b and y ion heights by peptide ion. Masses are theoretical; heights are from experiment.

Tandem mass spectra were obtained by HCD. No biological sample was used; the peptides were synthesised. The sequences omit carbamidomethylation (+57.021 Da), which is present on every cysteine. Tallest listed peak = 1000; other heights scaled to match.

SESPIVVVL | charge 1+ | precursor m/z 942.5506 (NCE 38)
    mz[132.102] = 19 "y(1)"
    mz[217.082] = 741 "b(2)"
    mz[231.170] = 228 "y(2)"
    mz[304.114] = 1000 "b(3)"
    mz[401.167] = 679 "b(4)"
    mz[514.251] = 650 "b(5)"
    mz[613.319] = 491 "b(6)"
    mz[712.388] = 100 "b(7)"

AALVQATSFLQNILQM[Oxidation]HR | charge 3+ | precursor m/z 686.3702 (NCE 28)
    mz[143.081] = 66 "b(2)"
    mz[175.119] = 60 "y(1)"
    mz[256.166] = 616 "b(3)"
    mz[355.234] = 213 "b(4)"
    mz[483.293] = 62 "b(5)"
    mz[587.272] = 88 "y(4)"
    mz[658.351] = 102 "y(10)(2+)"
    mz[700.356] = 89 "y(5)"
    mz[701.867] = 90 "y(11)(2+)"
    mz[752.390] = 376 "y(12)(2+)"
    mz[787.909] = 607 "y(13)(2+)"
    mz[851.938] = 1000 "y(14)(2+)"
    mz[901.473] = 472 "y(15)(2+)"
    mz[927.483] = 92 "y(7)"
    mz[958.015] = 114 "y(16)(2+)"

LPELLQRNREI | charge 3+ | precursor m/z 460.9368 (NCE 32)
    mz[132.102] = 11 "y(1)"
    mz[211.144] = 17 "b(2)"
    mz[340.187] = 42 "b(3)"
    mz[344.198] = 8 "y(5)(2+)"
    mz[408.228] = 26 "y(6)(2+)"
    mz[417.246] = 26 "y(3)"
    mz[453.271] = 11 "b(4)"
    mz[464.770] = 150 "y(7)(2+)"
    mz[521.312] = 372 "y(8)(2+)"
    mz[531.289] = 20 "y(4)"
    mz[585.833] = 700 "y(9)(2+)"
    mz[625.354] = 13 "b(10)(2+)"
    mz[634.359] = 1000 "y(10)(2+)"

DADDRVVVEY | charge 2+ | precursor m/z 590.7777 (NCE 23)
    mz[182.081] = 470 "y(1)"
    mz[187.071] = 55 "b(2)"
    mz[302.098] = 15 "b(3)"
    mz[311.124] = 211 "y(2)"
    mz[336.651] = 9 "b(6)(2+)"
    mz[386.185] = 64 "b(7)(2+)"
    mz[410.192] = 123 "y(3)"
    mz[435.719] = 115 "b(8)(2+)"
    mz[500.241] = 190 "b(9)(2+)"
    mz[509.261] = 15 "y(4)"
    mz[672.295] = 98 "b(6)"
    mz[771.363] = 552 "b(7)"
    mz[870.432] = 1000 "b(8)"
    mz[879.457] = 18 "y(7)"
    mz[994.484] = 87 "y(8)"
    mz[999.474] = 808 "b(9)"

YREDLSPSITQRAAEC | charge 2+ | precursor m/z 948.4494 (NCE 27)
    mz[179.048] = 1 "y(1)"
    mz[320.172] = 2 "b(2)"
    mz[449.214] = 1 "b(3)"
    mz[564.241] = 16 "b(4)"
    mz[606.266] = 1 "y(5)"
    mz[677.325] = 2 "b(5)"
    mz[723.870] = 3 "b(12)(2+)"
    mz[759.389] = 1 "b(13)(2+)"
    mz[764.357] = 3 "b(6)"
    mz[794.908] = 1 "b(14)(2+)"
    mz[835.373] = 1 "y(7)"
    mz[859.429] = 15 "b(15)(2+)"
    mz[866.918] = 1 "y(15)(2+)"
    mz[948.442] = 1000 "b(8)"
    mz[948.457] = 1000 "y(8)"
    mz[1061.526] = 1 "b(9)"
    mz[1132.542] = 4 "y(10)"
    mz[1219.574] = 2 "y(11)"
    mz[1332.658] = 8 "y(12)"
    mz[1447.685] = 1 "y(13)"
    mz[1576.727] = 1 "y(14)"

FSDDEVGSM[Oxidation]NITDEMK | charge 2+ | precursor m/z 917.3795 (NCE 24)
    mz[147.113] = 30 "y(1)"
    mz[235.108] = 85 "b(2)"
    mz[278.153] = 33 "y(2)"
    mz[350.135] = 60 "b(3)"
    mz[407.196] = 27 "y(3)"
    mz[465.162] = 109 "b(4)"
    mz[594.204] = 134 "b(5)"
    mz[623.271] = 115 "y(5)"
    mz[693.273] = 165 "b(6)"
    mz[736.355] = 32 "y(6)"
    mz[750.294] = 43 "b(7)"
    mz[843.845] = 26 "y(15)(2+)"
    mz[850.398] = 48 "y(7)"
    mz[997.433] = 89 "y(8)"
    mz[1084.465] = 198 "y(9)"
    mz[1141.486] = 1000 "y(10)"
    mz[1240.555] = 266 "y(11)"
    mz[1369.597] = 58 "y(12)"
    mz[1427.563] = 28 "b(13)"
    mz[1484.624] = 27 "y(13)"
    mz[1599.651] = 36 "y(14)"

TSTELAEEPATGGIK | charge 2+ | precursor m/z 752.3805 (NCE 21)
    mz[147.113] = 59 "y(1)"
    mz[189.087] = 41 "b(2)"
    mz[260.197] = 19 "y(2)"
    mz[290.135] = 28 "b(3)"
    mz[317.218] = 22 "y(3)"
    mz[374.240] = 94 "y(4)"
    mz[419.177] = 273 "b(4)"
    mz[475.287] = 60 "y(5)"
    mz[532.261] = 400 "b(5)"
    mz[543.295] = 31 "y(11)(2+)"
    mz[546.325] = 17 "y(6)"
    mz[603.298] = 303 "b(6)"
    mz[607.817] = 30 "y(12)(2+)"
    mz[643.377] = 813 "y(7)"
    mz[658.341] = 254 "y(13)(2+)"
    mz[701.857] = 23 "y(14)(2+)"
    mz[732.341] = 219 "b(7)"
    mz[772.420] = 543 "y(8)"
    mz[861.384] = 309 "b(8)"
    mz[901.463] = 847 "y(9)"
    mz[972.500] = 1000 "y(10)"
    mz[1029.474] = 29 "b(10)"
    mz[1085.584] = 326 "y(11)"
    mz[1130.521] = 34 "b(11)"
    mz[1187.543] = 9 "b(12)"
    mz[1214.626] = 84 "y(12)"
    mz[1244.564] = 11 "b(13)"
    mz[1315.674] = 38 "y(13)"
    mz[1357.648] = 49 "b(14)"